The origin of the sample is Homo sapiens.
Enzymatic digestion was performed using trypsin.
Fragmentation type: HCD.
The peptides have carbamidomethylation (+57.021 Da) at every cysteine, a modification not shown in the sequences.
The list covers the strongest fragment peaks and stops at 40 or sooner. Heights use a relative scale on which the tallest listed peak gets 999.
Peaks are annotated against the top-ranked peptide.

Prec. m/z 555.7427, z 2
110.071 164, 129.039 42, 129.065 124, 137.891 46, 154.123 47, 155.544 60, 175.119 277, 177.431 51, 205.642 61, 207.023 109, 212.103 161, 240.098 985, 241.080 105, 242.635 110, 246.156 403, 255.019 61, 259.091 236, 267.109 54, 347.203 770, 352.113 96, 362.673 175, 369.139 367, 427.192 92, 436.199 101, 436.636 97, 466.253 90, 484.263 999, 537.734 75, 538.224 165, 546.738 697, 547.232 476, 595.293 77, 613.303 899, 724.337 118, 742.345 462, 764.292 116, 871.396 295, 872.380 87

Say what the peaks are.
{"y1 +R": 175.119, "y2 +A": 246.156, "y3 +T": 347.203, "y4 +H": 484.263, "y4²⁺": 242.635, "y5 +E": 613.303, "y6 +E": 742.345, "y7 +E": 871.396, "y7²⁺": 436.199, "b2 +[-17.0265]-QQ": 240.098, "b3 +E": 369.139, "b6 +EEH": 764.292, "y4-H2O": 466.253, "y5-H2O": 595.293, "y6-H2O": 724.337, "y6-H2O²⁺": 362.673, "y7-H2O²⁺": 427.192, "b3-NH3": 352.113, "a2": 212.103, "precursor-H2O²⁺": 546.738, "precursor-NH3²⁺": 547.232, "internal EE-H2O": 241.080, "internal EE": 259.091, "internal EH": 267.109, "Imm-H": 110.071}

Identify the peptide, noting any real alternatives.
[-17.0265]-QQEEEHTAR, probability 99%

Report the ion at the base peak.
What appears at m/z 484.263 is y4, namely the last 4 residues (HTAR), charge 1+.

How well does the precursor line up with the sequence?
The calculated m/z is 555.7442, so the error is -2.6 ppm.

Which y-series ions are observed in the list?
y1, y2, y3, y4, y5, y6 and y7.